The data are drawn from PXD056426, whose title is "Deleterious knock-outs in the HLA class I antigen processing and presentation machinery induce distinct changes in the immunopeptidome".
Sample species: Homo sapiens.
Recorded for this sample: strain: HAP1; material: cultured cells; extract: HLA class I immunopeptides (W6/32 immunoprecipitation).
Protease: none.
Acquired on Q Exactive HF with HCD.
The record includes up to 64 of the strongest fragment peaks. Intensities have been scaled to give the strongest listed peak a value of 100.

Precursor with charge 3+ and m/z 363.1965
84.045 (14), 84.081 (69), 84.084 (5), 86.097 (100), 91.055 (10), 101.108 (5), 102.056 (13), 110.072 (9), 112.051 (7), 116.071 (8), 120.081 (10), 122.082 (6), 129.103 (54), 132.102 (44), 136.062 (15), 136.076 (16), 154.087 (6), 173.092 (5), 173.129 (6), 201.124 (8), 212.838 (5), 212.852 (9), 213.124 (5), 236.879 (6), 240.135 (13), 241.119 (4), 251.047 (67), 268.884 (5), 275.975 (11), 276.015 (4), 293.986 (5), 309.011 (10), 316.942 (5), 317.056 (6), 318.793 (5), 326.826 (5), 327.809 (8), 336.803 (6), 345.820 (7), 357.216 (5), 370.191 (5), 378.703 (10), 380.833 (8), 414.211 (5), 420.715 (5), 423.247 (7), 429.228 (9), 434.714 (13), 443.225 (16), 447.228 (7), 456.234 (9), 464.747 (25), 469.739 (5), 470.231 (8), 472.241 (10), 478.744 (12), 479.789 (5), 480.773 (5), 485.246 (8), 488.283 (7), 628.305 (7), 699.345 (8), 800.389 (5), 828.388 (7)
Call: KEVDQREAL, firm
Formula: C45H78N14O17; Calculated mass: 1086.5669 Da; Error: +0.7 ppm; Intensity explained: 45%; Measured neutral mass: 1086.568 Da
Assigned peaks: immonium L/I at 86.10; immonium K-NH3 at 84.08; y1 at 132.10; b7++ at 443.23; immonium E-H2O at 84.05; b2-H2O at 240.14; b7-NH3++ at 434.71; immonium E at 102.06; b8++ at 478.74; b6++ at 378.70; b4 at 472.24; int(QREA) at 485.25; b8-NH3++ at 470.23; y4 at 488.28; b6-NH3++ at 370.19; b8-H2O++ at 469.74; int(QRE) at 414.21; b3 at 357.22; a1 at 101.11; b2-NH3 at 241.12